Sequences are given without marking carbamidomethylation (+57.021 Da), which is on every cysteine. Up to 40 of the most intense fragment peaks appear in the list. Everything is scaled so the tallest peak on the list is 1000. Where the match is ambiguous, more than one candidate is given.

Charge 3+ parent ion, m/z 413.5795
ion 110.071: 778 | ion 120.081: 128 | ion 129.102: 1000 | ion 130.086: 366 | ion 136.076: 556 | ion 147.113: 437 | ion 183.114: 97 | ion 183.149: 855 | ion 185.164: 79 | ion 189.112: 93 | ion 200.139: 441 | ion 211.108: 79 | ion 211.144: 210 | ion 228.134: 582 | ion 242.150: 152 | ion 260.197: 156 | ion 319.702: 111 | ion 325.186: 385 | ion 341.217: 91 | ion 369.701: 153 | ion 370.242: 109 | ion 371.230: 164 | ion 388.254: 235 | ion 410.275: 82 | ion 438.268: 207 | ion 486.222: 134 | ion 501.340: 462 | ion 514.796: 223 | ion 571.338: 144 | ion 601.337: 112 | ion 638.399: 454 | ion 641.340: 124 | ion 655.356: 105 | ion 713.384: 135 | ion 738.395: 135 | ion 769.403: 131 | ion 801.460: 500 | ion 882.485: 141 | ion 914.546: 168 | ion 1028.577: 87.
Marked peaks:
y1: 147.113
y2: 260.197
y3: 388.254
y4: 501.340
y5: 638.399
y5^2+: 319.702
y6: 801.460
y7: 914.546
y8: 1028.577
y8^2+: 514.796
y9^2+: 571.338
b2: 211.144
b3: 325.186
b4: 438.268
b5: 601.337
b6: 738.395
b6^2+: 369.701
y1-H2O: 129.102
y1-NH3: 130.086
y3-H2O: 370.242
y3-NH3: 371.230
a2: 183.149
a4: 410.275
int(LN-CO): 200.139
int(LN): 228.134
int(IQ): 242.150
int(LNL): 341.217
immonium H: 110.071
immonium Y: 136.076
Top hit: PLNLYHIQLK
How sure: 0.99
Alternatives: nothing close
Mods: none
Molecular formula: C59H95N15O14
Theoretical neutral mass: 1237.7183 Da
Precursor error: -1.3 ppm
Bond coverage: 9 of 9
Specificity: one end was not made by the enzyme
Order not fixed by the main ion series: none

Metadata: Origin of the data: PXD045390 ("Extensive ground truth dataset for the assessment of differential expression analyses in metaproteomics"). Cleavage enzyme: trypsin. Peptides were fragmented with HCD and the spectra were recorded on Orbitrap Exploris 480.